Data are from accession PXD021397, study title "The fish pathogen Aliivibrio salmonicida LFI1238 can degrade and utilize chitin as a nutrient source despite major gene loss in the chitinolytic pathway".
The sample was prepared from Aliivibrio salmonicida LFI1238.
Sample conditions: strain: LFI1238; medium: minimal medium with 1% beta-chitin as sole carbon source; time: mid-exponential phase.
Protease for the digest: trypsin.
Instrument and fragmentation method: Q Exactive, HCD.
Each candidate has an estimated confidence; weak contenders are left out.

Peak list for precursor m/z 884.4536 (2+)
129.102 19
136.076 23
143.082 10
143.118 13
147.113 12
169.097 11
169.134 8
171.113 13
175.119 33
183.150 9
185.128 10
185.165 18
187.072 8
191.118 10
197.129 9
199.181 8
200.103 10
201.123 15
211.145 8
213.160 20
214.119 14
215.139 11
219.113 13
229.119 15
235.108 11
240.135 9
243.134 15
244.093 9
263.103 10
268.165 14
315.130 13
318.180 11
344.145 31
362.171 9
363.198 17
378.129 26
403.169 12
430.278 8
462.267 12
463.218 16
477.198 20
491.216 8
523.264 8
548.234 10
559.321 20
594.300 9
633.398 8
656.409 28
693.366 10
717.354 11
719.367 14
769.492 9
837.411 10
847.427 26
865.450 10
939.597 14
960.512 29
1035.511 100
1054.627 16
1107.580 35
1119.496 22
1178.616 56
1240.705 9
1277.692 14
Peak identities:
175.119: y1
201.123: a2
229.119: b2
318.180: internal FVA
344.145: b3
362.171: internal DFV
363.198: y3
378.129: internal DDF
462.267: y4
463.218: a4
477.198: internal DDFV
491.216: b4
719.367: y6
847.427: y7
960.512: y8
1107.580: y9
1178.616: y10
1277.692: y11
Proposed peptides:
- IDDFVAFLQQEVSTR (0.99)
Mods: none
Formula: C79H122N20O26
Explained intensity: 37%
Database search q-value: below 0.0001
Taxon: Aliivibrio salmonicida
Order not shown by the fragments: I1-D2, Q10-E11, S13-T14
Probable second peptide in the scan: IVAQDWDGIIPSLLAR, charge 2, m/z 883.99; its peaks: b2 213.160, y6 656.409, y7 769.492, y9 939.597, y10 1054.627, y11 1240.705